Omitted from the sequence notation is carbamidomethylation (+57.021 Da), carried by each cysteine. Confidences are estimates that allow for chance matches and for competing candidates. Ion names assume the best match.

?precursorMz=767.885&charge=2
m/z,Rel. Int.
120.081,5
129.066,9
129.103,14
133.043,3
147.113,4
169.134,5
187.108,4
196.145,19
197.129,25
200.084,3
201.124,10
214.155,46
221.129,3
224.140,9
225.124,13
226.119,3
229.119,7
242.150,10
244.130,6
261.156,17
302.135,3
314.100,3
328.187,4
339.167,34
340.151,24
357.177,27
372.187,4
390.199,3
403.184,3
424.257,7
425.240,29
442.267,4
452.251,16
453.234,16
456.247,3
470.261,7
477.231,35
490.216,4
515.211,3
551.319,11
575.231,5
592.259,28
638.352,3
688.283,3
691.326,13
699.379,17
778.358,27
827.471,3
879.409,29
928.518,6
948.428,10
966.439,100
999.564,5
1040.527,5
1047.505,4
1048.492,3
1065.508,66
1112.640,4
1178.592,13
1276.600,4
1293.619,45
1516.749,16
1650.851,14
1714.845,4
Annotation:
129.103 → y1-18
147.113 → y1
187.108 → int. VS
201.124 → int. ID-28
214.155 → a2
224.140 → b2-18
225.124 → b2-17
229.119 → int. ID
242.150 → b2
244.130 → y2-17
261.156 → y2
302.135 → int. SVD
328.187 → int. DIV
339.167 → b3-18
340.151 → b3-17
357.177 → b3
372.187 → y3-18
390.199 → y3
403.184 → int. TSVD
442.267 → a4
452.251 → b4-18
453.234 → b4-17
470.261 → b4
477.231 → y4
551.319 → b5-18
575.231 → y5-17
592.259 → y5
638.352 → b6-18
691.326 → y6
778.358 → y7
879.409 → y8
948.428 → y9-18
966.439 → y9
1040.527 → b10-18
1047.505 → y10-18
1065.508 → y10
1178.592 → y11
1276.600 → y12-17
1293.619 → y12
Best hit: QIDIVSTSVDSENK, probability 99%
Chemical formula: C63H107N17O27 | Intensity explained: 77% | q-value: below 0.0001 | Order not fixed by the main ion series: Q1-I2

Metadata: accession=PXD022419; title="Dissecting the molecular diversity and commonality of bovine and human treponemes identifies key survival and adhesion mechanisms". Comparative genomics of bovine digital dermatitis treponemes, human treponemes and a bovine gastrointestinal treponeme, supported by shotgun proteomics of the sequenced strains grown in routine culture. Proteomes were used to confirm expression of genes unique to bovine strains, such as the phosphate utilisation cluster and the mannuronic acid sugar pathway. Experimental condition: organism: Treponema phagedenis; material: cell pellet. Peptides were produced with trypsin as the protease. The peptides were measured on Q Exactive.